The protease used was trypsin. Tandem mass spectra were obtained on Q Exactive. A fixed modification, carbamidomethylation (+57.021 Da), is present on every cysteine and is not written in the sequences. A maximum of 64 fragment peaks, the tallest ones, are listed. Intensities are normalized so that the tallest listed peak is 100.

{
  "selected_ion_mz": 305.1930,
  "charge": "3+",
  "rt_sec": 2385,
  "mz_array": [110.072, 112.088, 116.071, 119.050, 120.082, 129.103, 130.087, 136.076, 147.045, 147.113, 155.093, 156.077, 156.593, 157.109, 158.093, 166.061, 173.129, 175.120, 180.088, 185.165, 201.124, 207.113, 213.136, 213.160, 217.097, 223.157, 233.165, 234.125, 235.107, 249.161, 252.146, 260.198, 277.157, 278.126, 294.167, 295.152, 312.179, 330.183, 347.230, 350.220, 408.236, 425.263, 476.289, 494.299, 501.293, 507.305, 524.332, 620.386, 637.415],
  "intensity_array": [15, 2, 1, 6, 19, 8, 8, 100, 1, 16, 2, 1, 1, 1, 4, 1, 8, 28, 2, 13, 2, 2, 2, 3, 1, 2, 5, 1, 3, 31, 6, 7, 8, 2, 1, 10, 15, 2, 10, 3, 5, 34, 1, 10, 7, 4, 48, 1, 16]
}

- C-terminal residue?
  Arginine, i.e. R.

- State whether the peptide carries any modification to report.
  No, none.

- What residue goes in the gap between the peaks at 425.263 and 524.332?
  The gap equals 99.069 and corresponds to valine (V), which has a residue mass of 99.068.

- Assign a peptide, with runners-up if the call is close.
  LYLVLHR
Estimated confidence: 99%

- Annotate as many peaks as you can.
  110.072 immonium H, 112.088 immonium R-NH3, 136.076 immonium Y, 156.593 y(2)++, 157.109 y(1)-H2O, 158.093 y(1)-NH3, 175.120 y(1), 185.165 int. LV-CO, 213.136 y(3)++, 213.160 int. LV, 249.161 a(2), 277.157 b(2), 294.167 y(2)-H2O, 295.152 y(2)-NH3, 312.179 y(2), 350.220 int. VLH, 408.236 y(3)-NH3, 425.263 y(3), 507.305 y(4)-NH3, 524.332 y(4), 620.386 y(5)-NH3, 637.415 y(5)

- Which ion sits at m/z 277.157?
  m/z 277.157 is b(2): the first 2 residues (LY), charge 1+.

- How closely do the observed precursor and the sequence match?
  Since the calculated m/z is 305.1921, the error works out to +2.9 ppm.

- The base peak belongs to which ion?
  The m/z 136.076 peak is immonium Y, meaning the immonium ion of tyrosine.

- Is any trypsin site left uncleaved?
  Missed sites: 0.